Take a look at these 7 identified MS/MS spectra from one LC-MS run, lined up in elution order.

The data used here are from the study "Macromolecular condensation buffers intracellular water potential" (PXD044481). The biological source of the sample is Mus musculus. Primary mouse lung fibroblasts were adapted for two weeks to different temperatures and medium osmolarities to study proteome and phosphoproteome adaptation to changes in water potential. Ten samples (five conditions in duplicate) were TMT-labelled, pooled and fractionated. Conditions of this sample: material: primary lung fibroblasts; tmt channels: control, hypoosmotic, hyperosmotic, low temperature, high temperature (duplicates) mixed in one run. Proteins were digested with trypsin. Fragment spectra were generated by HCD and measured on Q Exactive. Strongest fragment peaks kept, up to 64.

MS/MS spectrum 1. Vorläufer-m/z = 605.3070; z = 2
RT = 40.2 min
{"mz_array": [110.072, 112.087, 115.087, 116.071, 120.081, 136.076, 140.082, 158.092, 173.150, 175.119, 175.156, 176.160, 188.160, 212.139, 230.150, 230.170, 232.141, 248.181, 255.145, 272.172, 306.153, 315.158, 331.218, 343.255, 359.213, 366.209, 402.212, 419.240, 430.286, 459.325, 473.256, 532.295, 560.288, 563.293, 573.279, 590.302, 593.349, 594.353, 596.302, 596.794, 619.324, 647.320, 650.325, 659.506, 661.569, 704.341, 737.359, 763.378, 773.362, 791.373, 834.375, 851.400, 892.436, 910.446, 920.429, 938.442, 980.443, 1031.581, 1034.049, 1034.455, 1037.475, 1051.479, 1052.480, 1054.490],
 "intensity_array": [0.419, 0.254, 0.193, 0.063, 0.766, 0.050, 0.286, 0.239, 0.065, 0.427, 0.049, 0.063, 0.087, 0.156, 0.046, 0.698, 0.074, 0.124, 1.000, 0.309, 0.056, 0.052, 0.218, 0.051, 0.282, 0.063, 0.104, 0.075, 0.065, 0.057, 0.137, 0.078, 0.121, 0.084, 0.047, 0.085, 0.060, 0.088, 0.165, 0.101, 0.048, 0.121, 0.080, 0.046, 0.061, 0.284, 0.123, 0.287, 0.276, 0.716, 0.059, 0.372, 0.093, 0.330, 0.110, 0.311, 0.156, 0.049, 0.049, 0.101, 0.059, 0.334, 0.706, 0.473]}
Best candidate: (tmt)-ENSSGSFPR, probability 0.99
Explained intensity: 65% | Bond coverage: 8 of 8 | Protein match: RAB11-binding protein RELCH (Relch, Q148V7) | Protein positions: 451-459
What each peak is:
- 175.119: y1
- 272.172: y2
- 419.240: y3
- 563.293: y5
- 650.325: y6
- 737.359: y7
- 851.400: y8
- 359.213: b1
- 473.256: b2
- 560.288: b3
- 647.320: b4
- 704.341: b5
- 791.373: b6
- 938.442: b7
- 158.092: y1-NH3
- 255.145: y2-NH3
- 402.212: y3-NH3
- 834.375: y8-NH3
- 773.362: b6-H2O
- 920.429: b7-H2O
- 331.218: a1
- 532.295: a3
- 619.324: a4
- 763.378: a6
- 910.446: a7
- 596.302: precursor-H2O 2+
- 596.794: precursor-NH3 2+
- 112.087: imm(R-NH3)
- 120.081: imm(F)
- 230.170: cleaved tag

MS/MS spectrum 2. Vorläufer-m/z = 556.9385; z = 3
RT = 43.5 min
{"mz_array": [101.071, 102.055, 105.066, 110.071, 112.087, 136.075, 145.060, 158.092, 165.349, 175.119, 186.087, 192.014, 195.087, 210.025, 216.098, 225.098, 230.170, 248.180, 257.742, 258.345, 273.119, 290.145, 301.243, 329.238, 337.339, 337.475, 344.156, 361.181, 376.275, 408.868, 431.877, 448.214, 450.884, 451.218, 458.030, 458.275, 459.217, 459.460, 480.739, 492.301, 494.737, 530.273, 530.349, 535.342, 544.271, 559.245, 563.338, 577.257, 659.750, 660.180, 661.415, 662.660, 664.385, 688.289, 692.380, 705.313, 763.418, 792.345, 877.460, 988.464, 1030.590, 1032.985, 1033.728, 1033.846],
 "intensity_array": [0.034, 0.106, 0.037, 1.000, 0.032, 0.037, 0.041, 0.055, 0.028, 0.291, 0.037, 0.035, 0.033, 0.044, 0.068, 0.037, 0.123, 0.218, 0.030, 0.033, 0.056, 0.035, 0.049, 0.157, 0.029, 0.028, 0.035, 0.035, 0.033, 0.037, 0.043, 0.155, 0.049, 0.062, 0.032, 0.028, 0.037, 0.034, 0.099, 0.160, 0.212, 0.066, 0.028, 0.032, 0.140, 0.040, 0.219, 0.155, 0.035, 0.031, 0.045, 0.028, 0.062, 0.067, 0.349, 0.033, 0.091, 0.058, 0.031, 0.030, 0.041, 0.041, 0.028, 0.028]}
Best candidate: (tmt)-VYAEANSQESADR, probability 0.99
Explained intensity: 48% | Bond coverage: 12 of 12 | Protein match: Phosphoacetylglucosamine mutase (Pgm3, Q9CYR6) | Protein positions: 506-518
What each peak is:
- 175.119: y1
- 290.145: y2
- 361.181: y3
- 448.214: y4
- 577.257: y5
- 705.313: y6
- 792.345: y7
- 329.238: b1
- 492.301: b2
- 563.338: b3
- 692.380: b4
- 763.418: b5
- 877.460: b6
- 158.092: y1-NH3
- 273.119: y2-NH3
- 344.156: y3-NH3
- 216.098: y4-NH3 2+
- 559.245: y5-H2O
- 688.289: y6-NH3
- 301.243: a1
- 535.342: a3
- 664.385: a4
- 186.087: int. AN
- 101.071: imm(Q)
- 102.055: imm(E)
- 112.087: imm(R-NH3)
- 136.075: imm(Y)
- 230.170: cleaved tag

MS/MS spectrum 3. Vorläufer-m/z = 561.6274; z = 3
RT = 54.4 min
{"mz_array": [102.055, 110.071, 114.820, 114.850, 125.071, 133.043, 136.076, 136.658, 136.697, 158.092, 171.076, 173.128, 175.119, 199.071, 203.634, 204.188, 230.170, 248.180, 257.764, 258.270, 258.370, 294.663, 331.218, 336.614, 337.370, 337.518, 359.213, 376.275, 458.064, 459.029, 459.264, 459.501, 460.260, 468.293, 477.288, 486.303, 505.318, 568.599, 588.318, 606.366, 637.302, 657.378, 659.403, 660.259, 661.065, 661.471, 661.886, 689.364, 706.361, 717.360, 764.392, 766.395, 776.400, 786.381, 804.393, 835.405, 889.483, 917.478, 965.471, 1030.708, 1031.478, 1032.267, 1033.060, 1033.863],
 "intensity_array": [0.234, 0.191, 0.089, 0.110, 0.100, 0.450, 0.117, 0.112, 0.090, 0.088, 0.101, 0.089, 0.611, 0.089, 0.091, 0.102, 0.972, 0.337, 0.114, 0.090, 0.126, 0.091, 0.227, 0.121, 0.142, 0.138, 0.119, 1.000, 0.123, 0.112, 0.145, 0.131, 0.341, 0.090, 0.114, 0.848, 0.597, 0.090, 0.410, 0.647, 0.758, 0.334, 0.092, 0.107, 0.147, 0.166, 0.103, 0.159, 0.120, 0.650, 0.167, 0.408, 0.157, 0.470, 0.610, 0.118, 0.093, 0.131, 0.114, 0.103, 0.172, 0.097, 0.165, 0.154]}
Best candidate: (tmt)-TEQESLC(cam)TEK(tmt), probability 0.99
Explained intensity: 49% | Bond coverage: 9 of 9 | Protein match: Nuclear autoantigenic sperm protein (Nasp, Q99MD9) | Protein positions: 230-239
What each peak is:
- 376.275: y1
- 505.318: y2
- 606.366: y3
- 766.395: y4
- 331.218: b1
- 460.260: b2
- 588.318: b3
- 717.360: b4
- 804.393: b5
- 917.478: b6
- 786.381: b5-H2O
- 689.364: a4
- 776.400: a5
- 889.483: a6
- 102.055: imm(E)
- 133.043: imm(C(cam))
- 230.170: cleaved tag

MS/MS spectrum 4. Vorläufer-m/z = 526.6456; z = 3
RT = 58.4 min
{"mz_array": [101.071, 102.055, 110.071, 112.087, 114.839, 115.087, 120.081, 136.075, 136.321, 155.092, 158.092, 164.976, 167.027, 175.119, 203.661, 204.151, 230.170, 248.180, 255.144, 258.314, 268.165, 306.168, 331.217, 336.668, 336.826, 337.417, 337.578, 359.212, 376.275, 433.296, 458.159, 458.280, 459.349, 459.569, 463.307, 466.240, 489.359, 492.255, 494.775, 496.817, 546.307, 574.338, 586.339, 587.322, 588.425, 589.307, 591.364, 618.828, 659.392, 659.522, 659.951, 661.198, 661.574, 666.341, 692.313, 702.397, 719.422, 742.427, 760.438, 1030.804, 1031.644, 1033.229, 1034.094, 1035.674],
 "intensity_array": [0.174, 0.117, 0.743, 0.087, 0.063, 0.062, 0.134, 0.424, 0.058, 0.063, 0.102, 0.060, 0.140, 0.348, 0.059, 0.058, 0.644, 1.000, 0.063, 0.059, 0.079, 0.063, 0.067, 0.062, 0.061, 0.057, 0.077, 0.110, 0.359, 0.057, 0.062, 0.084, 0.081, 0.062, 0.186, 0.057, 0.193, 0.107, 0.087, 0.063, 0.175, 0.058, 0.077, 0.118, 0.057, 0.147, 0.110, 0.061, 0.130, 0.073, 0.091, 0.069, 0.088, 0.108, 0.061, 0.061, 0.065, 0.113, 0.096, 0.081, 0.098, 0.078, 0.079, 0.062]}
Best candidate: (tmt)-TSQLTVQQSK(tmt), probability 0.99
Explained intensity: 26% | Bond coverage: 8 of 9 | Protein match: Zinc finger CCCH domain-containing protein 11A (Zc3h11a, Q6NZF1) | Protein positions: 115-124
What each peak is:
- 376.275: y1
- 463.307: y2
- 591.364: y3
- 719.422: y4
- 331.217: b1
- 546.307: b3
- 659.392: b4
- 760.438: b5
- 574.338: y3-NH3
- 702.397: y4-NH3
- 742.427: b5-H2O
- 101.071: imm(Q)
- 230.170: cleaved tag

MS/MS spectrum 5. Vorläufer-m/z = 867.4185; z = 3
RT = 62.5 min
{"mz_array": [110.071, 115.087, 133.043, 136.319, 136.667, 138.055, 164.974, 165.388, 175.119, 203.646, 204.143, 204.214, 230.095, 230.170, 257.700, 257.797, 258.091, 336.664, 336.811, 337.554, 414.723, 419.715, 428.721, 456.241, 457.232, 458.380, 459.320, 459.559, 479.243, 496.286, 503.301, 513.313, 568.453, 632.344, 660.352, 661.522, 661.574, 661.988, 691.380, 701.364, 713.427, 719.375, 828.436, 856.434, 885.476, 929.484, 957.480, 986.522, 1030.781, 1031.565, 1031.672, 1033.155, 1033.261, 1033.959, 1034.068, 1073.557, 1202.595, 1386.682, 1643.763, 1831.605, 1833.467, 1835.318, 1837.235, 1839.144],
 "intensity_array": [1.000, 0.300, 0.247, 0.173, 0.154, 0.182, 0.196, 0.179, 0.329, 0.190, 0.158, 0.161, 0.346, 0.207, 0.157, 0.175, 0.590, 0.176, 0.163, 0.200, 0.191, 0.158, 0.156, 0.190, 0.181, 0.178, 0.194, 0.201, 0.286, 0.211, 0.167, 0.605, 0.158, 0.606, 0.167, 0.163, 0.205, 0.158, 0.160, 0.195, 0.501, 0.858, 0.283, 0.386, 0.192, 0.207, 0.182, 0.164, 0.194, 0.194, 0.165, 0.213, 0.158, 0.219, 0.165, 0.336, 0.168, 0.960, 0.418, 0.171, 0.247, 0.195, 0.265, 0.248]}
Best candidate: (tmt)-SVSESHTPC(cam)PSESTGDTVPLQR, probability 0.99
Explained intensity: 59% | Bond coverage: 13 of 21 | Protein match: TBC1 domain family member 22A (Tbc1d22a, Q8R5A6) | Protein positions: 142-163
What each peak is:
- 175.119: y1
- 513.313: y4
- 713.427: y6
- 885.476: y8
- 986.522: y9
- 1073.557: y10
- 1202.595: y11
- 1386.682: y13
- 1643.763: y15
- 503.301: b3
- 632.344: b4
- 719.375: b5
- 856.434: b6
- 428.721: b6 2+
- 957.480: b7
- 479.243: b7 2+
- 496.286: y4-NH3
- 701.364: b5-H2O
- 419.715: b6-H2O 2+
- 691.380: a5
- 828.436: a6
- 929.484: a7
- 230.095: int. PC(cam)-CO
- 258.091: int. PC(cam)
- 110.071: imm(H)
- 133.043: imm(C(cam))
- 230.170: cleaved tag

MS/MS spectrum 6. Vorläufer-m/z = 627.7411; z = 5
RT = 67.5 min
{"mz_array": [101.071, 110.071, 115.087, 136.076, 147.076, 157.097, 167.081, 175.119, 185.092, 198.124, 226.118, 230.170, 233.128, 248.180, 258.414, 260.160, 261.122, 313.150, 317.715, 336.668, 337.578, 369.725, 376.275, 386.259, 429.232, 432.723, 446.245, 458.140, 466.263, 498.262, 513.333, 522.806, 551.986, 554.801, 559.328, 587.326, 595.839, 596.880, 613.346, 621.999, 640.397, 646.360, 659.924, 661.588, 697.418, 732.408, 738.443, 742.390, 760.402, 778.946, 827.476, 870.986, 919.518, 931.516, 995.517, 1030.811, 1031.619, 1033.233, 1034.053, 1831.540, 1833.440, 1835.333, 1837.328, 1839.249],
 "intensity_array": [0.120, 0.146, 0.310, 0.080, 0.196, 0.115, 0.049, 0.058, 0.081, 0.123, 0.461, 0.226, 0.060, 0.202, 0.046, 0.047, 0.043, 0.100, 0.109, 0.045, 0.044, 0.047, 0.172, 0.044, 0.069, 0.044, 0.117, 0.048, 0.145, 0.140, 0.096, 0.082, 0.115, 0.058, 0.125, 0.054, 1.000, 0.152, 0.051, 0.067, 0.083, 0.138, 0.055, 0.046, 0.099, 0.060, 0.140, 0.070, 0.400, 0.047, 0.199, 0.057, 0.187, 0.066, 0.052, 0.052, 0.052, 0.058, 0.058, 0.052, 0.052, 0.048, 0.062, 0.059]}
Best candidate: (tmt)-DTLSNPQSPQPSPYNSPK(tmt)PQHK(tmt), probability 0.99
Explained intensity: 40% | Bond coverage: 14 of 21 | Protein match: E3 ubiquitin-protein ligase NEDD4-like (Nedd4l, Q8CFI0) | Protein positions: 501-522
What each peak is:
- 376.275: y1
- 513.333: y2
- 738.443: y4
- 369.725: y4 2+
- 596.880: y6 2+
- 640.397: y7 2+
- 697.418: y8 2+
- 778.946: y9 2+
- 827.476: y10 2+
- 551.986: y10 3+
- 870.986: y11 2+
- 919.518: y12 2+
- 613.346: y12 3+
- 446.245: b2
- 559.328: b3
- 646.360: b4
- 760.402: b5
- 742.390: b5-H2O
- 732.408: a5
- 313.150: int. PQS
- 101.071: imm(Q)
- 110.071: imm(H)
- 136.076: imm(Y)
- 230.170: cleaved tag

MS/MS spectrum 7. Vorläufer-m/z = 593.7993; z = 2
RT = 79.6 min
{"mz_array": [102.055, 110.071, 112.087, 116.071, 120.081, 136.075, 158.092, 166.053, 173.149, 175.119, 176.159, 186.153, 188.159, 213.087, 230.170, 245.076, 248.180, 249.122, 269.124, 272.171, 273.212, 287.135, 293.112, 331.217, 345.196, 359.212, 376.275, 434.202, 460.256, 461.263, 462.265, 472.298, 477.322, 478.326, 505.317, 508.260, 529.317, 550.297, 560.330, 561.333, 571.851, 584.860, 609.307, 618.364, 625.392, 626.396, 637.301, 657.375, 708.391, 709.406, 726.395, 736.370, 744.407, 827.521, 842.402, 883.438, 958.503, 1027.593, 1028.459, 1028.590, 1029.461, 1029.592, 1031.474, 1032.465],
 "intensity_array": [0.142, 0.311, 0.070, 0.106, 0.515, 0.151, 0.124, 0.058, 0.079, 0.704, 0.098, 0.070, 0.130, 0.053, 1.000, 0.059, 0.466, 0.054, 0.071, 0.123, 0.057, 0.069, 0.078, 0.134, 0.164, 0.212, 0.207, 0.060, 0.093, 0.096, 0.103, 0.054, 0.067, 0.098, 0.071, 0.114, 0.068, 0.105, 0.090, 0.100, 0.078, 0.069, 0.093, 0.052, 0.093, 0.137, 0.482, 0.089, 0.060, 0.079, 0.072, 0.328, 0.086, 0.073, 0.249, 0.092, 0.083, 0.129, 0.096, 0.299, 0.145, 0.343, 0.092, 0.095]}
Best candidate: (tmt)-DYEVFER, probability 0.99
Explained intensity: 45% | Bond coverage: 6 of 6 | Protein match: FAD-dependent oxidoreductase domain-containing protein 2 (Foxred2, Q3USW5) | Protein positions: 46-52
What each peak is:
- 175.119: y1
- 550.297: y4
- 842.402: y6
- 345.196: b1
- 508.260: b2
- 637.301: b3
- 736.370: b4
- 883.438: b5
- 158.092: y1-NH3
- 287.135: y2-NH3
- 434.202: y3-NH3
- 609.307: a3
- 102.055: imm(E)
- 112.087: imm(R-NH3)
- 120.081: imm(F)
- 136.075: imm(Y)
- 230.170: cleaved tag